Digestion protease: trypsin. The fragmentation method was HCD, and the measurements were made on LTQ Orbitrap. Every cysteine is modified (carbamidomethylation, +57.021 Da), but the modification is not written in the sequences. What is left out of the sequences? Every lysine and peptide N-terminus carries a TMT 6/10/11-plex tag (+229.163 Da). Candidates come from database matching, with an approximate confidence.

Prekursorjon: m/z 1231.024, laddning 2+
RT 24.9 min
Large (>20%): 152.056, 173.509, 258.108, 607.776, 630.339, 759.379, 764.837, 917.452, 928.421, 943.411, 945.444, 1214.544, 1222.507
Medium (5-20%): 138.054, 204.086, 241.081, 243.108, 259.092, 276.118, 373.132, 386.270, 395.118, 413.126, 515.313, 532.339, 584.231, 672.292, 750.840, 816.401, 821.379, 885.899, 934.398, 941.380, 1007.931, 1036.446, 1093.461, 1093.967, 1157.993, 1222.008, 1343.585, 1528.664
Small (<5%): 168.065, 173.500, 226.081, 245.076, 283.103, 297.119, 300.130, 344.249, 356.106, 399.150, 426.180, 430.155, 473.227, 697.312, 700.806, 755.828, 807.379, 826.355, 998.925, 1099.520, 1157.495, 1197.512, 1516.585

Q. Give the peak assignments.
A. {"y2": 276.118, "y14": 1516.585, "b1": 386.270, "b2": 515.313, "b3": 630.339, "b4": 759.379, "b5": 816.401, "b6": 945.444, "b8": 1099.520, "b9": 1214.544, "b10": 1343.585, "b10^2": 672.292, "b11^2": 700.806, "b12": 1528.664, "b12^2": 764.837, "b13^2": 821.379, "b14^2": 885.899, "b15^2": 943.411, "b16^2": 1007.931, "b17^2": 1036.446, "b18^2": 1093.461, "b19^2": 1157.495, "y2-H2O": 258.108, "y2-NH3": 259.092, "y3-NH3": 373.132, "y4-NH3": 430.155, "b6-NH3": 928.421, "b9-NH3": 1197.512, "b12-H2O^2": 755.828, "b15-H2O^2": 934.398, "b16-H2O^2": 998.925, "a6": 917.452, "p-H2O^2": 1222.008, "p-NH3^2": 1222.507, "int NQ": 243.108, "int ED": 245.076, "int GNQ": 300.130, "int EPGD": 399.150, "int PGDEGQ": 584.231, "b18^2 isotope": 1093.967}

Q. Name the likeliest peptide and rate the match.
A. REDEGEPGDEGQLEDEGNQE (secure)

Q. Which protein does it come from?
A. Transcription elongation factor A protein-like 5 (TCEAL5, Q5H9L2), residues 54 to 73.

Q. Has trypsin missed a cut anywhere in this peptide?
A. The missed-cleavage count is 1, with no cut after R1.